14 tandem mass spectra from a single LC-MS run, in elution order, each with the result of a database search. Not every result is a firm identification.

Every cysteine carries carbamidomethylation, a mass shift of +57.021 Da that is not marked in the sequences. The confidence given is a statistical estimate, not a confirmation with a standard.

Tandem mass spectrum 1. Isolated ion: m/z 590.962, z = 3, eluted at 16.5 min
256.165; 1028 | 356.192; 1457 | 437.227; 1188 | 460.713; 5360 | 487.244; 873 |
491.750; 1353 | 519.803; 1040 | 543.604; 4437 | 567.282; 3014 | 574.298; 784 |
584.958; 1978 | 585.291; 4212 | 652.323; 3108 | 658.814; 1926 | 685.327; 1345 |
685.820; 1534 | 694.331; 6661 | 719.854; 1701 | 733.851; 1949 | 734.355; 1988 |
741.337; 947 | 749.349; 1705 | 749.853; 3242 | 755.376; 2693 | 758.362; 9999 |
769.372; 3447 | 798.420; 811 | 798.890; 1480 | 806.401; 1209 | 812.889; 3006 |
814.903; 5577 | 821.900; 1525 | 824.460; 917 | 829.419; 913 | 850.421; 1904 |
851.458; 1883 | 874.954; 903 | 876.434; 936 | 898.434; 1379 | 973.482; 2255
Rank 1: AAIQAGRDDLAAQYASK and a sodium ion in place of a proton (+21.982 Da), position not fixed by the fragments [90%]
Peaks accounted for:
256.165 b3+
460.713 b9++
543.604 y15+++
567.282 y16+++
584.958 p-H2O+++
585.291 p-NH3+++
652.323 b13++
658.814 y12++
685.327 y13-H2O++
685.820 y13-NH3++
694.331 y13++
733.851 b14++
734.355 b14++ iso1
749.349 y14-H2O++
749.853 y14-NH3++
758.362 y14++
769.372 b15++
812.889 b16++
814.903 y15++
850.421 y16++
851.458 y8+

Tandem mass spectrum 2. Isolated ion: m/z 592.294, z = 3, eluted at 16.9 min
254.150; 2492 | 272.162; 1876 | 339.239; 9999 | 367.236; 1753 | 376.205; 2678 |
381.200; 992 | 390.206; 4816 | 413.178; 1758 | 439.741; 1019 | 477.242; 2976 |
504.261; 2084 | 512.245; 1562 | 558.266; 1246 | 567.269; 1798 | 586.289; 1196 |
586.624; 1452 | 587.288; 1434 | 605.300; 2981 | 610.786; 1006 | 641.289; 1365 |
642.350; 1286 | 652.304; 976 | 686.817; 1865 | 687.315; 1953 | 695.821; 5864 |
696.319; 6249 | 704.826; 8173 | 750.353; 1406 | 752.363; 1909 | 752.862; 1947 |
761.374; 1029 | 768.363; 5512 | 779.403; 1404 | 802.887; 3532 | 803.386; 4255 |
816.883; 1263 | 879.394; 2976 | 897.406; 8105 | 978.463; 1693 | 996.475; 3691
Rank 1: GITIST[-18.0106]SHVEYQTSNR [80%]; or another sequence or form [20%]
Peaks accounted for:
254.150 b3-H2O+
272.162 b3+
367.236 b4-H2O+
381.200 b8-H2O++
390.206 b8++
439.741 b9++
477.242 y4+
504.261 b10++
558.266 y9-H2O++
567.269 y9++
586.289 p-H2O+++
586.624 p-NH3+++
587.288 y5-H2O+
605.300 y5+
610.786 y10++
642.350 b7+
652.304 y11++
686.817 y12-H2O++
687.315 y12-H2O++ iso1
695.821 y12++
696.319 y12++ iso1
750.353 y6-H2O+
752.363 y13++
752.862 y13++ iso1
768.363 y6+
779.403 b8+
802.887 y14++
803.386 y14++ iso1
879.394 y7-H2O+
897.406 y7+
978.463 y8-H2O+
996.475 y8+

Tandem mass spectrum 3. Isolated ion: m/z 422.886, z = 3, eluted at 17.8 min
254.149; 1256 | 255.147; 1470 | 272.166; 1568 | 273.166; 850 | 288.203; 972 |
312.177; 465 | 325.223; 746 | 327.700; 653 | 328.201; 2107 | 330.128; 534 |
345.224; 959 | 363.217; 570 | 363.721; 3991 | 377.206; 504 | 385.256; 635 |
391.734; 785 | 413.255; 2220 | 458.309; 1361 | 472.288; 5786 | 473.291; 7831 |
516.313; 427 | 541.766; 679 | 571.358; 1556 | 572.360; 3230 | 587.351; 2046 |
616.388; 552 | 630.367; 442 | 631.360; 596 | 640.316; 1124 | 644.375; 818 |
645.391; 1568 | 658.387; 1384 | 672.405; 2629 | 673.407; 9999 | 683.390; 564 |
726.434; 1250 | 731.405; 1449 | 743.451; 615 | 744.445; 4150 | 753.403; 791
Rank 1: ALDDVLAEHQR [50%]; or another sequence or form [50%]
Peaks accounted for:
377.206 y6++
541.766 y9++
640.316 y5+
753.403 y6+

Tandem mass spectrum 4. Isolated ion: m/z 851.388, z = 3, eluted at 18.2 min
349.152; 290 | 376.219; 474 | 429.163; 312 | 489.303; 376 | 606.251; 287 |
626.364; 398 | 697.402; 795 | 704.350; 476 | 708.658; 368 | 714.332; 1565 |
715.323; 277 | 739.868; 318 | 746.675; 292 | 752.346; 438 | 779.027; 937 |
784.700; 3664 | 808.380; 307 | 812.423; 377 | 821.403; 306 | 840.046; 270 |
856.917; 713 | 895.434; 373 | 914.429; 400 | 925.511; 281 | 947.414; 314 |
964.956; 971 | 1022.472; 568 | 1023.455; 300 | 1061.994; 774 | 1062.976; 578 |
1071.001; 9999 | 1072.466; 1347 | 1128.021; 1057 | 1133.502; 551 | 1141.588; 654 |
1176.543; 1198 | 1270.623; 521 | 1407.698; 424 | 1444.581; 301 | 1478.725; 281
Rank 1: EAPNPDTDAYAHESELDAHLQTK [99%]
Peaks accounted for:
376.219 y3+
429.163 int(PDTD)
489.303 y4+
606.251 b6-H2O+
626.364 y5+
697.402 y6+
704.350 y12++
739.868 y13++
752.346 y20+++
784.700 y21+++
808.380 y22+++
812.423 y7+
821.403 y14++
856.917 y15++
914.429 y16++
925.511 y8+
964.956 y17++
1022.472 y18++
1061.994 y19-H2O++
1071.001 y19++
1128.021 y20++
1141.588 y10+
1176.543 y21++
1270.623 y11+
1407.698 y12+
1478.725 y13+

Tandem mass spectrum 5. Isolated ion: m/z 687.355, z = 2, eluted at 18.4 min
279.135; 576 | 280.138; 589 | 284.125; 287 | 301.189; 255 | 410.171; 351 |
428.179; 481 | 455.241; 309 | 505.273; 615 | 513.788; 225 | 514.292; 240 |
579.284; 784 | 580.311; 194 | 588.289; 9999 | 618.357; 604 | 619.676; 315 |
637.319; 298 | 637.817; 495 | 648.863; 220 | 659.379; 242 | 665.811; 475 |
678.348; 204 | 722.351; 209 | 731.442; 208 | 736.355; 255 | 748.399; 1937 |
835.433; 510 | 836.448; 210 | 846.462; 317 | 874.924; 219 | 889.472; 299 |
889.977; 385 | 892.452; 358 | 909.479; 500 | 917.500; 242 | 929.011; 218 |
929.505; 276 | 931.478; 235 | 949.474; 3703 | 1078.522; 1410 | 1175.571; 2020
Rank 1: VVPEGGSPAYLER [99%]
Peaks accounted for:
284.125 int(PEG)
428.179 int(PEGGS)
579.284 y11-H2O++
580.311 y4+
588.289 y11++
637.817 y12++
678.348 p-H2O++
748.399 y6+
835.433 y7+
892.452 y8+
949.474 y9+
1078.522 y10+
1175.571 y11+

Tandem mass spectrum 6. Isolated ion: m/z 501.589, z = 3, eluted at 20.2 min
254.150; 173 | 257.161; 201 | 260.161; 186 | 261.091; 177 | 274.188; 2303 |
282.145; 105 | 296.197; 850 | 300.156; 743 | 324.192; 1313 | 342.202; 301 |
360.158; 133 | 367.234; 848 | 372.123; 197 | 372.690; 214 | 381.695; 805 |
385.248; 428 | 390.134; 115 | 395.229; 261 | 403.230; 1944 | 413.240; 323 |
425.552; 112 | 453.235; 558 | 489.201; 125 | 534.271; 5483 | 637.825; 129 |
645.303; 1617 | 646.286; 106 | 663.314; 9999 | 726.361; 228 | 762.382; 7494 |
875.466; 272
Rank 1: GYFEKLVEEMVR as its M+3 isotope [85%]; or another sequence or form [15%]
Peaks accounted for:
257.161 y2-NH3+
261.091 int(EM)
274.188 y2+
324.192 int(LVE-H2O)
342.202 int(LVE)
360.158 int(EMV)
372.123 int(EEM-H2O)
372.690 y6-H2O++
381.695 y6++
390.134 int(EEM)
489.201 int(VEEM)
534.271 y4+
645.303 y5-H2O+
646.286 y5-NH3+
663.314 y5+
762.382 y6+
875.466 y7+

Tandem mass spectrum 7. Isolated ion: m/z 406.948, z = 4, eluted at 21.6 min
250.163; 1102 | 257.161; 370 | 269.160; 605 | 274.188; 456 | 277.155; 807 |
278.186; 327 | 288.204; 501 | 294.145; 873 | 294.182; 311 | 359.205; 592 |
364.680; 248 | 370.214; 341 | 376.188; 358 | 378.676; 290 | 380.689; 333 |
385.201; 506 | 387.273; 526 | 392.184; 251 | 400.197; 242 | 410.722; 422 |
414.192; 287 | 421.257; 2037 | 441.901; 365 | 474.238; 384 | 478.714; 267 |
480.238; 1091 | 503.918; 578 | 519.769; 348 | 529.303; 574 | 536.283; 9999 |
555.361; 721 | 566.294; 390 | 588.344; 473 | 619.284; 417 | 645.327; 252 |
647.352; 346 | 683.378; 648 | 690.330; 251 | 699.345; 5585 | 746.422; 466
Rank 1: DADREAFHAELTHL [90%]
Peaks accounted for:
269.160 y2+
370.214 y3+
410.722 y7++
441.901 y11+++
480.238 y12+++
503.918 y13+++
519.769 y9++
619.284 b11-H2O++
683.378 y6+

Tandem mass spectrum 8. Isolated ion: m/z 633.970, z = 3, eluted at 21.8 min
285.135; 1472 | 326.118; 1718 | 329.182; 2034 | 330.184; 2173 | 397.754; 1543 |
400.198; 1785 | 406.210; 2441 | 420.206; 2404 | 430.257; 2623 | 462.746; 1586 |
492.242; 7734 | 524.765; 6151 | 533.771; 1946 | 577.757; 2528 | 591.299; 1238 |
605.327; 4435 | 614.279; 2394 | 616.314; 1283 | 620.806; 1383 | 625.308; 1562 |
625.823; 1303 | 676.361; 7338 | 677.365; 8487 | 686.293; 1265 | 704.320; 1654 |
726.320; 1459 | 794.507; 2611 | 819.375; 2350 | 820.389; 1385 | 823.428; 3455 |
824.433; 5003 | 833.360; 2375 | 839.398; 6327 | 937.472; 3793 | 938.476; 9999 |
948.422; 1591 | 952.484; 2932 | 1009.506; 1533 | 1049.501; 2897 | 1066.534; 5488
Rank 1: LSSQHSQALEANYAHFP [85%]; or another sequence or form [15%]
Peaks accounted for:
400.198 y3+
420.206 b8++
819.375 y7+
839.398 b8+
948.422 y8+
952.484 b9+

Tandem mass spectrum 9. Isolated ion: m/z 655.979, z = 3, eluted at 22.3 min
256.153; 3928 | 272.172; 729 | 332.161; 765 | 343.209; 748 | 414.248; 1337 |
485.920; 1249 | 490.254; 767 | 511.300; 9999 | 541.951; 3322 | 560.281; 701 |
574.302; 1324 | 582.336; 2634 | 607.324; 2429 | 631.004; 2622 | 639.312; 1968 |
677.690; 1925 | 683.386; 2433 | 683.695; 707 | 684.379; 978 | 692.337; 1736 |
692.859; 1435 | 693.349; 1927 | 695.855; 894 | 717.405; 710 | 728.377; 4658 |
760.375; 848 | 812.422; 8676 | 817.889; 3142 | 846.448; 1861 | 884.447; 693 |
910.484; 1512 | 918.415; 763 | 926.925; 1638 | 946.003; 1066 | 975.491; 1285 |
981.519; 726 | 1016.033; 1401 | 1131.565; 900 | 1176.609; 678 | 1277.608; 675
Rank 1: IW[+31.9898]DEISAACERDEIVK [40%]; or another sequence or form [60%]
Peaks accounted for:
332.161 b2+
560.281 y9++
639.312 y11++
695.855 y12++
760.375 y13++
817.889 y14++
918.415 b8+
926.925 y15++
1277.608 y11+

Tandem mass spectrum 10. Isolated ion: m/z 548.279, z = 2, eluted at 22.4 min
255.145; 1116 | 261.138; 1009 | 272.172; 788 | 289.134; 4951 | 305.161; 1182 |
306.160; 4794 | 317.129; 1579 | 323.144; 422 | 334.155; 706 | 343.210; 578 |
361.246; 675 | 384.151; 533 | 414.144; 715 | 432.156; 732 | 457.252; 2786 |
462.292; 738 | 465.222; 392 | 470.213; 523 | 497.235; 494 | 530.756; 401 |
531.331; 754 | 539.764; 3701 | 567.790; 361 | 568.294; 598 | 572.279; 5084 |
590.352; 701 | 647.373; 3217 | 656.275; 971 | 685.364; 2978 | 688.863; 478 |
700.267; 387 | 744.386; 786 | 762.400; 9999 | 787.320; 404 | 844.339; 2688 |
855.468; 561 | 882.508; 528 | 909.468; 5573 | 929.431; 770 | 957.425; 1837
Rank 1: WFDGGATLTK [99%]
Peaks accounted for:
306.160 a2+
334.155 b2+
361.246 y3+
462.292 y4+
539.764 p-NH3++
590.352 y6+
647.373 y7+
744.386 y8-H2O+
762.400 y8+
909.468 y9+

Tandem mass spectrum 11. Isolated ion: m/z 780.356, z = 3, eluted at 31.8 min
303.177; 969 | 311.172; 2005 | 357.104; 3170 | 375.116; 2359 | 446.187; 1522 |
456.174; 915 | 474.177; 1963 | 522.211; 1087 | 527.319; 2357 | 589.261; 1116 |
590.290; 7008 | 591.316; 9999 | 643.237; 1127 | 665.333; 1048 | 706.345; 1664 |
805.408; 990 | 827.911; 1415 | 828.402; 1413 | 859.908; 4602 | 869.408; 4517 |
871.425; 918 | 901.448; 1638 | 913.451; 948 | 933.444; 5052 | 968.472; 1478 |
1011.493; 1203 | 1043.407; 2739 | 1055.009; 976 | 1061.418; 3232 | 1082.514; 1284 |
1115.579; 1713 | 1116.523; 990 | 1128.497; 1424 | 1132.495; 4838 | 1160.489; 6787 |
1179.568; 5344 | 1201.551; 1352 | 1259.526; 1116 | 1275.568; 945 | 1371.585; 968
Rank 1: none found

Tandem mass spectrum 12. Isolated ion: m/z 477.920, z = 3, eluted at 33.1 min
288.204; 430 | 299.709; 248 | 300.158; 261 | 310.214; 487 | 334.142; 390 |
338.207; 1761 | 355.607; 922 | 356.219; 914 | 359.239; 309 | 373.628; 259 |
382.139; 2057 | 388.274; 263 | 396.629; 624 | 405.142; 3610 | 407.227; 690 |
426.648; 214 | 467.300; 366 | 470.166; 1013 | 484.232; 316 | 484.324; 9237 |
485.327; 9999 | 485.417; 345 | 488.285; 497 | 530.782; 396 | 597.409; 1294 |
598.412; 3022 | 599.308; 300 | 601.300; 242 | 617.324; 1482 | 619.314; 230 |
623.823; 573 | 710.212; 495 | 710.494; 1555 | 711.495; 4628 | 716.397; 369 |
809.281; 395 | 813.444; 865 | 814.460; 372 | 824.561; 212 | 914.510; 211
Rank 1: AFDALTPVEEALR [90%]
Peaks accounted for:
288.204 y2+
300.158 y5-H2O++
334.142 b3+
359.239 y3+
407.227 y7++
488.285 y4+
599.308 y5-H2O+
601.300 b6-H2O+
617.324 y5+
619.314 b6+
716.397 y6+
813.444 y7+
914.510 y8+

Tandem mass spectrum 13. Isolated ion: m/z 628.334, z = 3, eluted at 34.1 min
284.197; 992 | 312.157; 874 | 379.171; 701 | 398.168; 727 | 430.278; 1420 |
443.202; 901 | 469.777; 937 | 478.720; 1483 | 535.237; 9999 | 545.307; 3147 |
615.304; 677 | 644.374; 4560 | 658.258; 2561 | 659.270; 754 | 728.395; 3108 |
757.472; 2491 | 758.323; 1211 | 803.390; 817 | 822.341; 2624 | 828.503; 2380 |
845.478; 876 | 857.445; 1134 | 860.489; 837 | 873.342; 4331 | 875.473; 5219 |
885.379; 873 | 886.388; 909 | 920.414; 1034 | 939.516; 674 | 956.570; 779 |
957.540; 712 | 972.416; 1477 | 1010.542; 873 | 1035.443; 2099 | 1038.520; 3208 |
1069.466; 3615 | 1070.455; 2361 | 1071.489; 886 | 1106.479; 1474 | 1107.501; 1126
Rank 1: GIPAEGSTDVQALVDLAAR [90%]
Peaks accounted for:
430.278 y4+
469.777 y9-H2O++
545.307 y5+
644.374 y6+
757.472 y7+
828.503 y8+
939.516 y9-NH3+
956.570 y9+

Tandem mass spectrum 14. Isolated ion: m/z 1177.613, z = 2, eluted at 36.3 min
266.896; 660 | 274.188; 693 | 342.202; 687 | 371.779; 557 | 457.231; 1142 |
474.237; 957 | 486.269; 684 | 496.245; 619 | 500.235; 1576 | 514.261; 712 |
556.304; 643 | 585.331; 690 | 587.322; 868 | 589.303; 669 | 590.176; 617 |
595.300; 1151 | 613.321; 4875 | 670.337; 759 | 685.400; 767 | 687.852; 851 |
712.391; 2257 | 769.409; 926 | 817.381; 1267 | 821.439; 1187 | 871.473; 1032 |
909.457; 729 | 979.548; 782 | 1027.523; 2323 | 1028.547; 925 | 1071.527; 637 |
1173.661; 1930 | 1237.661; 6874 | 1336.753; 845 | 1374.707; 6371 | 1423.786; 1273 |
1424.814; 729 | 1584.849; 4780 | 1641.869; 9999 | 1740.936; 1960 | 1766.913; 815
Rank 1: LTCVIDDISVPLPPM[+15.9949]VTPDVR as its M+1 isotope [98%]
Peaks accounted for:
274.188 y2+
457.231 int(IDDI)
474.237 b4+
486.269 y4+
587.322 b5+
712.391 y13++
817.381 b7+
1027.523 y9+
1173.661 y11-CH4SO+
1237.661 y11+
1336.753 y12+
1423.786 y13+
1766.913 b16+

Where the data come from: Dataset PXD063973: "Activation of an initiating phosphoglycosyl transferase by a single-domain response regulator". This one is from Myxococcus xanthus DK 1622. Sample details: strain: DK1622 background; material: cells. The proteins were cleaved with trypsin. Acquired on Orbitrap Exploris 480 with HCD.